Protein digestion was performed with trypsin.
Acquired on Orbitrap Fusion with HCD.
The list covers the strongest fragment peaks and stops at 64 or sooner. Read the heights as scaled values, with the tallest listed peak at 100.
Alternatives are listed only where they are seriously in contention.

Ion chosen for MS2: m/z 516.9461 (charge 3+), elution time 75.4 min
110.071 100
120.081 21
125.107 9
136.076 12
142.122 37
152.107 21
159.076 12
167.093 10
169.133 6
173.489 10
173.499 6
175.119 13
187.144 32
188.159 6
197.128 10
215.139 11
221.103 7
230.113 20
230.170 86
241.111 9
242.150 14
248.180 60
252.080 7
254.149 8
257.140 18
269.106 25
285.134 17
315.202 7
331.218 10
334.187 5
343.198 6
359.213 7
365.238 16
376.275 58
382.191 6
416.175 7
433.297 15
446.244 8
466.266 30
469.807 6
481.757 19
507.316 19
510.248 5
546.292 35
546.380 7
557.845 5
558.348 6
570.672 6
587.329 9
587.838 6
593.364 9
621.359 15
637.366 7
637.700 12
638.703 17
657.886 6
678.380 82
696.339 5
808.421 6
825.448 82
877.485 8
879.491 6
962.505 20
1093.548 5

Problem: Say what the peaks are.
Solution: 110.071: Imm-H; 120.081: Imm-F; 159.076: int. TG; 187.144: a(2); 197.128: b(2)-H2O; 215.139: b(2); 230.113: int. TGA; 230.170: whole tag; 241.111: int. MH-CO; 242.150: int. GAI; 254.149: b(3)-H2O; 257.140: int. HF-CO; 269.106: int. MH; 285.134: int. HF; 315.202: a(4); 343.198: b(4); 376.275: y(1); 382.191: int. IMH; 416.175: int. MHF; 481.757: y(6)++; 507.316: y(2); 621.359: y(3); 678.380: y(4); 808.421: y(5)-NH3; 825.448: y(5); 962.505: y(6); 1093.548: y(7)

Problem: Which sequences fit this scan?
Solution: LTGAIMHFGNMK[TMT6plex]
Estimated probability: 99%

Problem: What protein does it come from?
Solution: Myosin-7 (MYH7, P79293), residues 352 to 363 (shared; other genes: 15).